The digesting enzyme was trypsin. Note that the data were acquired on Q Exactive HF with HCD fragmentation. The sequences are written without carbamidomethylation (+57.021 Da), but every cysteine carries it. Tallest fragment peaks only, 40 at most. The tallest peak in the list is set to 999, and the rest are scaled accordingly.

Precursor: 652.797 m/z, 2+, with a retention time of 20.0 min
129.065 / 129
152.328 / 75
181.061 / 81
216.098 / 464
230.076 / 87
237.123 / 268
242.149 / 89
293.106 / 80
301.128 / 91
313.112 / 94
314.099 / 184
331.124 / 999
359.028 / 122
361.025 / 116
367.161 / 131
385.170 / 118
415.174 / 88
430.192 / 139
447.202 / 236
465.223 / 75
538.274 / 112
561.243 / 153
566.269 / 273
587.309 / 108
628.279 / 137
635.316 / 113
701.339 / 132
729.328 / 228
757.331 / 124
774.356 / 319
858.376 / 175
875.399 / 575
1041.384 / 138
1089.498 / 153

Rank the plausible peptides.
1. TNDVTGGVNHYQ (0.99)

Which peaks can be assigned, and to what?
y3	447.202
y4	561.243
y7	774.356
y8	875.399
y10	1089.498
b2	216.098
b3	331.124
b4	430.192
y1-H2O	129.065
y7-NH3	757.331
y8-NH3	858.376
b3-H2O	313.112
b3-NH3	314.099
int. ND	230.076
int. HY	301.128
int. NHY	415.174

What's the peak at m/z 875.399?
Ion y8 is the peak at m/z 875.399: the last 8 residues (TGGVNHYQ), charge 1+.

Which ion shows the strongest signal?
At m/z 331.124: b3, corresponding to the first 3 residues (TND), charge 1+.

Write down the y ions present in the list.
y3, y4, y7, y8 and y10.

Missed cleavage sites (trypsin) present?
Missed cleavages: none.